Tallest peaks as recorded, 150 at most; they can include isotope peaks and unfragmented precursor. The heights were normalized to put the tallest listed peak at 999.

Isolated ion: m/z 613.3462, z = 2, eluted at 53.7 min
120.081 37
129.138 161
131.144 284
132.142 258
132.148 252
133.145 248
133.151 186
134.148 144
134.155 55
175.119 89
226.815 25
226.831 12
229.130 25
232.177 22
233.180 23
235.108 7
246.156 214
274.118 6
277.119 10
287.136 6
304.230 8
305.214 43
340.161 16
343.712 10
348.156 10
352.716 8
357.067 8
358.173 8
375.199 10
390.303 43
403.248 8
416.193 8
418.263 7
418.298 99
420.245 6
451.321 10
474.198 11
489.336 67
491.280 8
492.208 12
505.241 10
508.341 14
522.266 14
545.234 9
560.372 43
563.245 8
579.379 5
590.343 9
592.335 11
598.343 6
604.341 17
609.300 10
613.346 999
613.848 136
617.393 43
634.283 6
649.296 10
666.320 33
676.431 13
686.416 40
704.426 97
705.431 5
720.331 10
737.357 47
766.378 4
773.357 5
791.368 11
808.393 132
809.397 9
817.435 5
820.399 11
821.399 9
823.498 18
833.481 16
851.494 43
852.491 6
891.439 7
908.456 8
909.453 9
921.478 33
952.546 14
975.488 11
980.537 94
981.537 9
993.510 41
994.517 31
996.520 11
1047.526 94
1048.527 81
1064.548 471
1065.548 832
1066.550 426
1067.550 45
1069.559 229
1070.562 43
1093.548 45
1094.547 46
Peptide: [+304.2071]-LAAGSFEAR (99%)
Error: -0.7 ppm
Share of listed intensity explained: 60%
Cleavages seen: 8 of 8
Order taken from the database: none
Assigned peaks:
precursor++	613.346
reporter ion	131.144
reporter ion	132.142
reporter ion	132.148
reporter ion	133.145
y(2)	246.156
reporter ion	133.151
reporter ion	129.138
reporter ion	134.148
precursor++ iso1	613.848
y(8)	808.393
b(1)	418.298
b(5)	704.426
b(7)	980.537
y(1)	175.119
b(2)	489.336
reporter ion	134.155
y(7)	737.357
b(3)	560.372
b(4)	617.393
a(1)	390.303
b(6)	851.494
tag ion	305.214
b(5)-H2O	686.416
imm(F)	120.081
y(6)	666.320
y(2)-NH3	229.130
a(6)	823.498
precursor-H2O++	604.341
b(6)-H2O	833.481
a(7)	952.546
y(4)	522.266
a(5)	676.431
y(8)-NH3	791.368
int FEA	348.156
y(5)	609.300
y(3)	375.199
y(4)-NH3	505.241
y(6)-NH3	649.296
y(7)-NH3	720.331
y(8) iso1	809.397
b(7) iso1	981.537
y(3)-NH3	358.173
int AAGS	287.136
b(6) iso1	852.491
b(5) iso1	705.431

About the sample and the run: The proteins underwent trypsin digestion. Note that the instrument was Orbitrap Fusion Lumos.